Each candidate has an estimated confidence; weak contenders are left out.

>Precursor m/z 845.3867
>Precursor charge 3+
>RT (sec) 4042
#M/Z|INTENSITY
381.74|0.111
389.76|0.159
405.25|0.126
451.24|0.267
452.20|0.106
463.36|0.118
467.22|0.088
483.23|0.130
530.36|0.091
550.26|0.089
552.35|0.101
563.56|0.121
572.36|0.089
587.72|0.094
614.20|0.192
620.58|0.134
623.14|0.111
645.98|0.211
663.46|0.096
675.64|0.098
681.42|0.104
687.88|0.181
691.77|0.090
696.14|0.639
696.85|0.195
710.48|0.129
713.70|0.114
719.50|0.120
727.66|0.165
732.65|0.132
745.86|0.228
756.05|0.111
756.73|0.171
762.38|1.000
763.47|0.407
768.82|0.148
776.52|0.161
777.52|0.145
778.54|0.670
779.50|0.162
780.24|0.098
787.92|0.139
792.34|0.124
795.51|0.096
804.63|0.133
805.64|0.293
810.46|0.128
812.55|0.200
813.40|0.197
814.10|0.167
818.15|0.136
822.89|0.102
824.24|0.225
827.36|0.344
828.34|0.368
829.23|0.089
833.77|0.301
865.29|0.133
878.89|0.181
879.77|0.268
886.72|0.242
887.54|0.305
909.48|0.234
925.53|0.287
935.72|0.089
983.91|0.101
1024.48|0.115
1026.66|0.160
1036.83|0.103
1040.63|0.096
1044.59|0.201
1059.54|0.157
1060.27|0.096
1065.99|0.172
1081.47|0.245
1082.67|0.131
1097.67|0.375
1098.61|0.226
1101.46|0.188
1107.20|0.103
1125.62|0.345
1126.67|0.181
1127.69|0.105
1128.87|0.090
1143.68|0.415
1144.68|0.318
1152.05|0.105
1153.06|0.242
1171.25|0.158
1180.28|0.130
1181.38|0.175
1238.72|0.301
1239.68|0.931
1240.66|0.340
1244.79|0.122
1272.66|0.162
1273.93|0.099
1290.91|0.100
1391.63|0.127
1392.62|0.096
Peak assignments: y3 +TER = 405.25, y4 +M(ox) = 552.35, y6 +PL = 762.38, y7 +F = 909.48, y8 +D = 1024.48, y9 +G = 1081.47, y11 +FM(diox) = 1391.63, y11^2 = 696.14, y12^2 +V = 745.86, y13^2 +E = 810.46, y17^2 = 1059.54, b5 = 530.36, b9 = 1044.59, b10 +V = 1143.68, b10^2 = 572.36, b11^2 +F = 645.98, b12^2 +M(diox) = 727.66, b13^2 +G = 756.05, b16^2 +DFP = 935.72, y6 isotope = 763.47, b10 isotope = 1144.68, y11 isotope = 1392.62
Best match: ETGEIKEQEVFM(diox)GDFPLM(ox)TER
Assignment confidence: 90%
PTMs: dioxidation on M12 and oxidation on M18 | Monoisotopic mass: 2533.1353 Da | Precursor mass error: +1.2 ppm | Explained intensity: 27% | Backbone bonds with an ion: 13 of 20 | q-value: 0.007 | Protein match: DNA-directed RNA polymerase subunit beta (rpoB, Q18CF1) | Protein positions: 101-121 | Taxon: Clostridioides difficile | Neutral mass: 2533.138 Da | Order not shown by the fragments: E1-E4, K6-Q8, T19-R21

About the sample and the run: The sample under study is from Clostridioides difficile 050-P50-2011. Protein digestion was performed with trypsin. Fragment spectra were generated by CID and measured on LTQ Orbitrap Elite. Fragment tolerance: 0.5 m/z.